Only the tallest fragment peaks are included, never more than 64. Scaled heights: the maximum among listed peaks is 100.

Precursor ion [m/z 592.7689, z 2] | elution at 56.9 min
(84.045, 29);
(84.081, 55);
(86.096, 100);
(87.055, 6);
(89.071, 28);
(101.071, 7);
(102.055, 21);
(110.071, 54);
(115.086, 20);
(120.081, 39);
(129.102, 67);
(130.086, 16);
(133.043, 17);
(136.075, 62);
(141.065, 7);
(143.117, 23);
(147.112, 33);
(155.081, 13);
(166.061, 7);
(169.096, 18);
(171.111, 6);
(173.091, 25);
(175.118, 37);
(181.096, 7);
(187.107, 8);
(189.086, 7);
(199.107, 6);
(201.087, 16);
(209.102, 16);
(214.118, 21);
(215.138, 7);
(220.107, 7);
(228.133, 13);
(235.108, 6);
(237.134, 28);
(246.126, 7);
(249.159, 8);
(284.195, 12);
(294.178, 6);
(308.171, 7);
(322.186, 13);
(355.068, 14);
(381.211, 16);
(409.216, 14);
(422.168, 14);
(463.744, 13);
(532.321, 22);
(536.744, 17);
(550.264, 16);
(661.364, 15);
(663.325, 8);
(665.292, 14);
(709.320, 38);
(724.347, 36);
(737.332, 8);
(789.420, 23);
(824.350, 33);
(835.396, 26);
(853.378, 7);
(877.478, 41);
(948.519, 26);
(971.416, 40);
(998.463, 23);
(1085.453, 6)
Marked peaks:
175.118  y(1) +R
409.216  y(3) +AY
709.320  y(6) +DNA
824.350  y(7) +D
971.416  y(8) +F
1085.453  y(9) +N
214.118  b(2) +VN
87.055  N immonium
120.081  F immonium
136.075  Y immonium
Proposed sequence: VNFDDNAAYR
Probability: 99%
Competing matches: none in contention
Formula: C51H73N15O18; Theoretical neutral mass: 1183.5258 Da; Precursor mass error: -2.2 ppm; Explained intensity: 22%; Bonds covered: 6 of 9; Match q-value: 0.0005; From protein: Succinate--CoA ligase [GDP-forming] subunit beta, mitochondrial (MEDL_56265, A0A8S3UPA7)

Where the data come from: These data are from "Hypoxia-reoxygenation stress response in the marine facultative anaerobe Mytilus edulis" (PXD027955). Species sampled: Mytilus edulis. The sample: material: digestive gland mitochondria; extract: phosphoprotein enrichment; treatment: normoxic control. The enzyme used for digestion was trypsin. The measurements were made on Q Exactive.